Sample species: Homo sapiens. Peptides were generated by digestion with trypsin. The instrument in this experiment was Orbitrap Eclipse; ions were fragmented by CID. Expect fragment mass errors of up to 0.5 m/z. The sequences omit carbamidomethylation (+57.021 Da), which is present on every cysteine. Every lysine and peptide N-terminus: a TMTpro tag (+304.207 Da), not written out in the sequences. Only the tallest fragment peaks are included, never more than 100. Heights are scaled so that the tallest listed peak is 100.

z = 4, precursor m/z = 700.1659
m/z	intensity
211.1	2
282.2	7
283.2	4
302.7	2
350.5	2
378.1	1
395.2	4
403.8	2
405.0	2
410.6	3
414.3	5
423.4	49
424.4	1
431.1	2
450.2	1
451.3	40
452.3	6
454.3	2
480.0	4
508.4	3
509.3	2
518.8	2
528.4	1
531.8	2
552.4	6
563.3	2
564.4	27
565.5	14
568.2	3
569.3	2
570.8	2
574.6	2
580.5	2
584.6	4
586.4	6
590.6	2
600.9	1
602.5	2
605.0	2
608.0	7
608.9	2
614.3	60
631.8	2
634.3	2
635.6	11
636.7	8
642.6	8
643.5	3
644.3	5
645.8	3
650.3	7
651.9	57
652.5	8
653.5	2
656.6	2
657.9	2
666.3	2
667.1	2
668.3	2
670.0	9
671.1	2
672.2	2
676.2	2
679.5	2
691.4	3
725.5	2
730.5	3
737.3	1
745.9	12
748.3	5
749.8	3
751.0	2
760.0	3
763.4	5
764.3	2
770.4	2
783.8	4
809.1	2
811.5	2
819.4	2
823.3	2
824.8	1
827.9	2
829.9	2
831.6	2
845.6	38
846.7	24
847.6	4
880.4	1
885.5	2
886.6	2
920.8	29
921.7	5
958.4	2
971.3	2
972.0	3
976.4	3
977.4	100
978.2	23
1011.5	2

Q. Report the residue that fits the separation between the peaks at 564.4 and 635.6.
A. Observed 71.2, residue mass 71.0, matched to alanine (A).

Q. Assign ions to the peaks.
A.
ion	m/z
y1	451.3
y2	564.4
y3	635.6
y5	845.6
y5++	423.4
b3	691.4
b6++	670.0
b10++	920.8
b11++	977.4
y1 isotope	452.3
y2 isotope	565.5
y5 isotope	846.7

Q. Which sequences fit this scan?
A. LCIQSKWEDAIPLALK - very strong, 99%